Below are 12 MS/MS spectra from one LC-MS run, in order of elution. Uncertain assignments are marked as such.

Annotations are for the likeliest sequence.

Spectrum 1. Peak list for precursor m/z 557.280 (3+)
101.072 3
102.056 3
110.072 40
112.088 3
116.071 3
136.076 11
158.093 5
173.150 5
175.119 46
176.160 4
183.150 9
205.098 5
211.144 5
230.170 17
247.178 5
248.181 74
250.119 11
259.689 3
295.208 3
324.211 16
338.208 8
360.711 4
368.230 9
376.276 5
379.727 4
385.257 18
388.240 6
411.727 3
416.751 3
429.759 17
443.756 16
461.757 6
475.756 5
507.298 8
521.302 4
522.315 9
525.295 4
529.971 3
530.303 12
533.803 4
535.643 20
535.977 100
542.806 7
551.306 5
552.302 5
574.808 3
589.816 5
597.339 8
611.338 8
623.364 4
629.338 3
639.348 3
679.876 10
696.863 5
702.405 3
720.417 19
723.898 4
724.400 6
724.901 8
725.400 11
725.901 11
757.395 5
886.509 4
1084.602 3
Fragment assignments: no assignments
Best candidate: no confident match
Neutral mass: 1668.818 Da

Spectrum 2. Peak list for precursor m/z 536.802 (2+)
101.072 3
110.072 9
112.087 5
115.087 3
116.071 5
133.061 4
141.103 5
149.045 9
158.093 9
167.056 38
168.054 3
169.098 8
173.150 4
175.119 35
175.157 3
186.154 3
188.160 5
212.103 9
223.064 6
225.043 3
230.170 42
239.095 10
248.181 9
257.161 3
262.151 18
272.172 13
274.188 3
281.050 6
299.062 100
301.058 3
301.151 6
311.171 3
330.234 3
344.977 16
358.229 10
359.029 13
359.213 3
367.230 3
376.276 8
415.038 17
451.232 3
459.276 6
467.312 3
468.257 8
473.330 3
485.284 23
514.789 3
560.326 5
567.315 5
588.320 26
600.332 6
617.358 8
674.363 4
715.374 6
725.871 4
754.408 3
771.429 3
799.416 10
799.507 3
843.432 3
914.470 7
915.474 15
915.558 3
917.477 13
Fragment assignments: y1 at 175.119, y2 at 274.188, y4 at 485.284, y6 at 715.374, b1 at 358.229, b2 at 459.276, b3 at 588.320, b5 at 799.416, y1-NH3 at 158.093, y2-NH3 at 257.161, y4-NH3 at 468.257, a1 at 330.234, a3 at 560.326, int PNV at 311.171, immonium Q at 101.072, immonium R-NH3 at 112.087, intact tag at 230.170
Best candidate: (tmt)-QTEPNVR
Probability: 0.60
Competing matches: something unlisted (prob. 0.40)
Neutral mass: 1071.589 Da

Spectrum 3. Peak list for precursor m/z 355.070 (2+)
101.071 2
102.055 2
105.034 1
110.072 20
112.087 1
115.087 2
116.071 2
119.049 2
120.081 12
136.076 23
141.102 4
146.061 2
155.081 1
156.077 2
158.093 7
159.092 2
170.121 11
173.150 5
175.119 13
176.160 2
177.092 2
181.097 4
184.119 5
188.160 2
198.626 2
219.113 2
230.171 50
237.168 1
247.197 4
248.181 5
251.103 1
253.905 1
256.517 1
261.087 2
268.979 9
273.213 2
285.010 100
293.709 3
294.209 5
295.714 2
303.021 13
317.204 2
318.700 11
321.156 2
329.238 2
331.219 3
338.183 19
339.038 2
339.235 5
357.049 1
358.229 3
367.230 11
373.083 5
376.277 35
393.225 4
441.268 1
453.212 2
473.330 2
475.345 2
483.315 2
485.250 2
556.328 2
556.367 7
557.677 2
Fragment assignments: no assignments
Best candidate: no reliable match
Neutral mass: 708.125 Da

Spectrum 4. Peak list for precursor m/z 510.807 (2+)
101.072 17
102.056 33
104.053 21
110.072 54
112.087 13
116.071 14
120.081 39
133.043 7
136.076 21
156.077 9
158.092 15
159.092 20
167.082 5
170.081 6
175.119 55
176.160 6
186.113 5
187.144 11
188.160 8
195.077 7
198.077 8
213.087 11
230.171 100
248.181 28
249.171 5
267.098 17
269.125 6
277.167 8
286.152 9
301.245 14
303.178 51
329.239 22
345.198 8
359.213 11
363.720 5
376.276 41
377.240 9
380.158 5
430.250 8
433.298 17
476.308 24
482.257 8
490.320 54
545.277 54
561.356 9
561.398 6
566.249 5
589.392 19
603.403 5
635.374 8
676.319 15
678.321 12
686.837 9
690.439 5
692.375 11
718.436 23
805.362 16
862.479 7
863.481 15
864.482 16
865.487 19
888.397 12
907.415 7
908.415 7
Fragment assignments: no assignments
Best candidate: unknown
Neutral mass: 1019.599 Da

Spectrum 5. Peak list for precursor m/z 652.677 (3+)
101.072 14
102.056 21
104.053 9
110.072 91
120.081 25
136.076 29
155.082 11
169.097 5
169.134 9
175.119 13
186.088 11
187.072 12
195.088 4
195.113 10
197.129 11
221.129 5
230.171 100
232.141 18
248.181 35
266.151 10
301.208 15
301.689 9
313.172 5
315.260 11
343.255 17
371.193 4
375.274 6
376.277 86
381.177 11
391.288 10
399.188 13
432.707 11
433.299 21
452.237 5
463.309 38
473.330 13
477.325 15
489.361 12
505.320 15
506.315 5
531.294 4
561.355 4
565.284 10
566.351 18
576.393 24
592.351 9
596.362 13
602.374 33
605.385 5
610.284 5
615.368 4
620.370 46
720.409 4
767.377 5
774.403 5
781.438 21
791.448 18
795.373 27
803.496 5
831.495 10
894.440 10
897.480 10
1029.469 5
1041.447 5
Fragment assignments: no assignments
Best candidate: no peptide assigned
Neutral mass: 1955.009 Da

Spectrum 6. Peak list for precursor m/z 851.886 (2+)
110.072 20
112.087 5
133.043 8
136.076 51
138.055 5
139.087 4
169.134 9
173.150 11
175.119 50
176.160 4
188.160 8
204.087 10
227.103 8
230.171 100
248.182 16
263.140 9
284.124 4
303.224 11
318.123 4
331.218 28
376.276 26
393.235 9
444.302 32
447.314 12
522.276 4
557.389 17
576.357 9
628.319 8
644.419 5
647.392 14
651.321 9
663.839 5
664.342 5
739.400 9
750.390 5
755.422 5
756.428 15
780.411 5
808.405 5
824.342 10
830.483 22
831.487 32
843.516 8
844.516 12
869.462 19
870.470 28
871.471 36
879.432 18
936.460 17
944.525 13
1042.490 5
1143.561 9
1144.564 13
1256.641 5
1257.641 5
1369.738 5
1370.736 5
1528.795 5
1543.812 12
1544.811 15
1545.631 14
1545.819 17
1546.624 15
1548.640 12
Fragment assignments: y1 at 175.119, y5 at 824.342, b1 at 393.235, b2 at 522.276, b3 at 651.321, b4 at 750.390, b5 at 879.432, b6 at 1042.490, y2-NH3 at 318.123, immonium R-NH3 at 112.087, immonium C(cam) at 133.043, immonium Y at 136.076, intact tag at 230.171
Best candidate: (tmt)-YEEVEYYYC(cam)R
Probability: 0.90
Protein match: Kinesin light chain (klc1b, A0A669CWJ0) | Neutral mass: 1701.757 Da | Order taken from the database: Y7-C9

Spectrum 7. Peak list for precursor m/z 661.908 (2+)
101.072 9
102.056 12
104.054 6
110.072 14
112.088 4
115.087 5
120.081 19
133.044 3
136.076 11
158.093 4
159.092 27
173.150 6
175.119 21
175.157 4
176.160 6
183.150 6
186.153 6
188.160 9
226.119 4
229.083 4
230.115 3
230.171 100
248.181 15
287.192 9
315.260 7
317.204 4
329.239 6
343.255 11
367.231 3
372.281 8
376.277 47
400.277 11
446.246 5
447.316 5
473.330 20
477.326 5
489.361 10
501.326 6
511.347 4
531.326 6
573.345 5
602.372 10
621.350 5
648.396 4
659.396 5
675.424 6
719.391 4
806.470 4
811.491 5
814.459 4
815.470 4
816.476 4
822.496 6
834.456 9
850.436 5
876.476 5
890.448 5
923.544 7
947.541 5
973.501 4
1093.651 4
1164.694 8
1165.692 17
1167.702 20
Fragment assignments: y1 at 376.277, y2 at 489.361, y4 at 675.424, y5 at 822.496, y6 at 923.544, b1 at 287.192, b2 at 400.277, b3 at 501.326, b4 at 648.396, b6 at 834.456, b7 at 947.541, a2 at 372.281, a3 at 473.330, immonium E at 102.056, immonium F at 120.081, intact tag at 230.171
Best candidate: (tmt)-GLTFGEIK(tmt)
Probability: 0.85
Competing matches: something unlisted (prob. 0.15)
Protein match: Syntaxin-8 (STX8, A0A669DC12) | Neutral mass: 1321.801 Da | Order taken from the database: G5-E6

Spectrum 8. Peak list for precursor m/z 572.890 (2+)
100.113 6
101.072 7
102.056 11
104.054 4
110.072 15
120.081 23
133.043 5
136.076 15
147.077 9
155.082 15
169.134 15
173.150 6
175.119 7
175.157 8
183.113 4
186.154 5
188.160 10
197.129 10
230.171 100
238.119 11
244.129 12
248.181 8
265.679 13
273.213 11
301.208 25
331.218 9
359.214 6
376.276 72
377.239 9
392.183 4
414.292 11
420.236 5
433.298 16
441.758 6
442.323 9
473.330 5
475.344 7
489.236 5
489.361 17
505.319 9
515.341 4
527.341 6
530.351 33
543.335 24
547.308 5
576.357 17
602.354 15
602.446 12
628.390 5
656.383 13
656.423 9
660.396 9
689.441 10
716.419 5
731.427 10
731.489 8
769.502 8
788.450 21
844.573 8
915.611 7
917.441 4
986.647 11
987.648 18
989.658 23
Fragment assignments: no assignments
Best candidate: unassigned
Neutral mass: 1143.765 Da

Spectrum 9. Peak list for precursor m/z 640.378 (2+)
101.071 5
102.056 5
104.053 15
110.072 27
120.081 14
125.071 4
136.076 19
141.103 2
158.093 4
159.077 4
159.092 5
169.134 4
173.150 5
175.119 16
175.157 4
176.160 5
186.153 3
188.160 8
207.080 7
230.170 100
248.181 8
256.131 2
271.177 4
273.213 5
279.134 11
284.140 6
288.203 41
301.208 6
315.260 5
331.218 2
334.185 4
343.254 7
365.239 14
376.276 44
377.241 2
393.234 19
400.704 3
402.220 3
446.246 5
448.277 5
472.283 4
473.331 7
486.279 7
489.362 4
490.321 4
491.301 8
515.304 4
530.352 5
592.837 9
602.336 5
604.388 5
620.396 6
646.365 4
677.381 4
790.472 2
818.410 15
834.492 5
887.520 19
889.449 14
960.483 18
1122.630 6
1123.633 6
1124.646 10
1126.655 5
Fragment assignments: no assignments
Best candidate: unknown
Neutral mass: 1278.741 Da

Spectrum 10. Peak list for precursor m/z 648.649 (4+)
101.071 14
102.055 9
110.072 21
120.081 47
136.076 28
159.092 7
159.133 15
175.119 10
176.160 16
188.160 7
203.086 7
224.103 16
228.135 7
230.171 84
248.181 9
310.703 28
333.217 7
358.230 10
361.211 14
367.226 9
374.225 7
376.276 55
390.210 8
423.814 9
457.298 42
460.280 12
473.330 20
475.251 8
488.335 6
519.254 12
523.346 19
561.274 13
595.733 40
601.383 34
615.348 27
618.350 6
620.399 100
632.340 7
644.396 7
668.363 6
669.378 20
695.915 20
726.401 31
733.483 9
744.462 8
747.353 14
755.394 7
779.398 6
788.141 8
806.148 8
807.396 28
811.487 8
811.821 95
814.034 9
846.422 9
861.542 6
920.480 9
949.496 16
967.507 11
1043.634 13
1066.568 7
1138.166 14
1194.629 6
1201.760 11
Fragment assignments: y1 at 376.276, y3++ at 423.814, y4++ at 488.335, y6 at 1201.760, y6++ at 601.383, y9+++ at 595.733, y13+++ at 744.462, b1 at 361.211, b2 at 460.280, b5 at 807.396, b6 at 920.480, b8++ at 695.915, a1 at 333.217, a5 at 779.398, precursor-NH3++++ at 644.396, immonium E at 102.055, intact tag at 230.171
Best candidate: (tmt)-MVMTDLLK(tmt)PEEIK(tmt)K(tmt)
Probability: 0.95
Protein match: Parvalbumin (PVALB, A0A669B680) | Neutral mass: 2590.567 Da | Order taken from the database: M3-D5, L7-K8, P9-E10, I12-K13

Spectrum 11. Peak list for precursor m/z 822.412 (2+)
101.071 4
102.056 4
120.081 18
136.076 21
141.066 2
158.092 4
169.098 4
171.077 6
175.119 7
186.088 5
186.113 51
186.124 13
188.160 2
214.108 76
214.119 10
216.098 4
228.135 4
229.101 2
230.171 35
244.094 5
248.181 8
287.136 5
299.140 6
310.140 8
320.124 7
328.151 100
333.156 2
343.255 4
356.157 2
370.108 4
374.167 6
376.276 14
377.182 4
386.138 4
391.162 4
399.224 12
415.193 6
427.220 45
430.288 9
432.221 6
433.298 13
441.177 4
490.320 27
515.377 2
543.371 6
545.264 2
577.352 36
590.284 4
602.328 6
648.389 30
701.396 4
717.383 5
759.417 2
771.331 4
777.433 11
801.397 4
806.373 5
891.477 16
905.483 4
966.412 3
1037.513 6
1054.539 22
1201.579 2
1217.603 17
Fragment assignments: no assignments
Best candidate: no confident match
Neutral mass: 1642.809 Da

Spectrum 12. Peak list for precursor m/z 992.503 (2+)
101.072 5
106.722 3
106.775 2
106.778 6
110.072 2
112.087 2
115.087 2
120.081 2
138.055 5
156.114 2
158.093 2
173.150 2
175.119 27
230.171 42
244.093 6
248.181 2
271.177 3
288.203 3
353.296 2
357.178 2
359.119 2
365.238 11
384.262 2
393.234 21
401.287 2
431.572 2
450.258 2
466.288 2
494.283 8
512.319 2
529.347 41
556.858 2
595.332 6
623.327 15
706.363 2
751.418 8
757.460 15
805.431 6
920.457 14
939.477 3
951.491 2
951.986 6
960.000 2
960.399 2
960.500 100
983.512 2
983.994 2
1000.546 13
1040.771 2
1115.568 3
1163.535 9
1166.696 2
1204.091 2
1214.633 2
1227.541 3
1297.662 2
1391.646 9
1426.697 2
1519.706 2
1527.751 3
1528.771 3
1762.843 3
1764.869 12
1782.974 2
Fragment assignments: no assignments
Best candidate: none found
Neutral mass: 1982.991 Da

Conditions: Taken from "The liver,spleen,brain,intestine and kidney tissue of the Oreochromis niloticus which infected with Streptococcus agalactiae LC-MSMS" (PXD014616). Sample source (organism): Oreochromis niloticus niloticus. Nile tilapia were infected with a virulent Streptococcus agalactiae strain (HN016) or its attenuated passage-derived strain (YM001), alongside uninfected controls, to study how the pathogen causes acute meningitis. Host tissues were analysed by TMT-labelled quantitative proteomics with high-pH peptide fractionation. Tissue lysis in urea/SDS, reduction, alkylation, trypsin digestion, TMT labelling, pooling, high-pH reversed-phase fractionation, then nanoLC C18 with Q Exactive MS/MS (m/z 350-1300). Conditions of this sample: fraction: 5. Digest: trypsin. Fragmentation by HCD; spectra measured on Q Exactive.